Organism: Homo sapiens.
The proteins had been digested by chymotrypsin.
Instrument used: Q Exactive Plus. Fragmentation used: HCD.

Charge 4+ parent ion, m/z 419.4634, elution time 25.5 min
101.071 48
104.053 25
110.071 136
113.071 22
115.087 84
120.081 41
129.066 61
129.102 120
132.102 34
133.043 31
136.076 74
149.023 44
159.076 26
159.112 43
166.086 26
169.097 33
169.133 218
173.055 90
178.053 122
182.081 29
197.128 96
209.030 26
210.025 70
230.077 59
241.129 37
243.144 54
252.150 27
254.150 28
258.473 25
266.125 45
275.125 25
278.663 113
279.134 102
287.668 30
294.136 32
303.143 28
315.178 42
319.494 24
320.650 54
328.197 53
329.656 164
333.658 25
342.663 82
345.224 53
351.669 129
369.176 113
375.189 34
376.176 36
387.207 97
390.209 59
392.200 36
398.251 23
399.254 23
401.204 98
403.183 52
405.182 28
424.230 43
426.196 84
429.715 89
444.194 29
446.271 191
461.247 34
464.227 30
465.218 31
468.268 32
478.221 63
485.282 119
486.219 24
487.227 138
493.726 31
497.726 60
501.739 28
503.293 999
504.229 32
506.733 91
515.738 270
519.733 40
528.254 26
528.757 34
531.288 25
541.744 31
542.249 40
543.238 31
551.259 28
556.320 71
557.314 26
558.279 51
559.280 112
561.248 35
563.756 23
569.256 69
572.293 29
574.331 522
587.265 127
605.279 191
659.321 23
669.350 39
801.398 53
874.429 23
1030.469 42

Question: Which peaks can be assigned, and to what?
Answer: {"101.07": "a(2)", "110.07": "H immonium", "129.07": "b(2)", "132.10": "y(1)", "159.08": "internal GT", "169.13": "internal PV-CO", "173.06": "internal GD", "197.13": "internal PV", "230.08": "internal GDG", "243.14": "y(5)-H2O++", "252.15": "y(5)++", "254.15": "internal PVG", "266.13": "b(3)", "275.13": "internal HH", "278.66": "y(6)-H2O++", "287.67": "y(6)++", "294.14": "b(6)-H2O++", "303.14": "b(6)++", "315.18": "internal GTR", "328.20": "y(3)-NH3", "342.66": "b(7)-H2O++", "345.22": "y(3)", "351.67": "b(7)++", "369.18": "internal PVGD", "375.19": "a(4)", "392.20": "b(8)-H2O++", "401.20": "b(8)++", "403.18": "b(4)", "426.20": "internal PVGDG", "429.72": "b(9)++", "446.27": "y(4)", "478.22": "b(10)-H2O++", "485.28": "y(5)-H2O", "486.22": "b(5)-H2O", "487.23": "b(10)++", "503.29": "y(5)", "504.23": "b(5)", "506.73": "b(11)-H2O++", "515.74": "b(11)++", "542.25": "b(12)-H2O++", "551.26": "b(12)++", "556.32": "y(6)-H2O", "574.33": "y(6)", "587.27": "b(6)-H2O", "605.28": "b(6)", "801.40": "b(8)", "874.43": "y(10)", "1030.47": "b(11)"}

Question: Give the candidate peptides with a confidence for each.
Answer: GAHHTTPVGDGAAGTRGL, 0.99

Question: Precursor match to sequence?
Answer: Using the theoretical m/z of 419.4631, one obtains an error of +0.7 ppm.